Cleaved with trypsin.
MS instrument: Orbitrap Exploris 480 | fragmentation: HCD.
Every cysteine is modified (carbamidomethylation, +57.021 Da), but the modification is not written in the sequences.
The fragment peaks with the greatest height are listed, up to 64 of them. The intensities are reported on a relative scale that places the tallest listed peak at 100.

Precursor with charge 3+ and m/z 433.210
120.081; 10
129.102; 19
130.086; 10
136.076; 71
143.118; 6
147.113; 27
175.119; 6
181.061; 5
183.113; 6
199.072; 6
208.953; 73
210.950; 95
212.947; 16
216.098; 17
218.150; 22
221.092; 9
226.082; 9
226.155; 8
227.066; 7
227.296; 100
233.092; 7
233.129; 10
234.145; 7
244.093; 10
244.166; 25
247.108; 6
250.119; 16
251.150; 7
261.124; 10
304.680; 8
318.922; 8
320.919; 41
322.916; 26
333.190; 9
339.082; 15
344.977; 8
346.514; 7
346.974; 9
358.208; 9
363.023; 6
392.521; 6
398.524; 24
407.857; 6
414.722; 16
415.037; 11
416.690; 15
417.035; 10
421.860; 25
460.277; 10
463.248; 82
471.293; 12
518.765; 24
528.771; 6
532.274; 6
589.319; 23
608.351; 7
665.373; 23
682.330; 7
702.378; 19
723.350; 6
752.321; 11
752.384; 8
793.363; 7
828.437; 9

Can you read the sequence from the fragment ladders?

The precursor, m/z 433.210 with charge state 3+, has neutral mass 1296.608 Da.

y-ion ladder, read starting at the C-terminus, from H2O plus a proton (19.018):
y1 147.113: +128.095 = K
y2 244.166: +97.053 = P
y3 358.208: +114.042 = N
y4 471.293: +113.085 = L/I
y5 608.351: +137.058 = H
y6 665.373: +57.022 = G
y7 828.437: +163.064 = Y
MH+ - last y ion: 469.18 = unidentified residues

The steps fix (469.18 Da)YGHLNPK, where a mass stands for residues that they leave open. Each L may be isoleucine.

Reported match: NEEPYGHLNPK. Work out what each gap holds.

NEEP accounts for the 469.18 gap (calc. 469.181).
Total: 1296.610 Da calculated, 1296.608 Da from the precursor.

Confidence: 0.99
Peak annotations:
m/z 463.248: y8++
m/z 136.076: imm(Y)
m/z 147.113: y1
m/z 244.166: y2
m/z 518.765: y9-H2O++
m/z 665.373: y6
m/z 129.102: y1-H2O
m/z 216.098: a2
m/z 414.722: y7++
m/z 471.293: y4
m/z 244.093: b2
m/z 130.086: y1-NH3
m/z 828.437: y7
m/z 333.190: y6++
m/z 358.208: y3
m/z 226.082: b2-H2O
m/z 226.155: y2-H2O
m/z 304.680: y5++
m/z 227.066: b2-NH3
m/z 682.330: internal PYGHLN
m/z 608.351: y5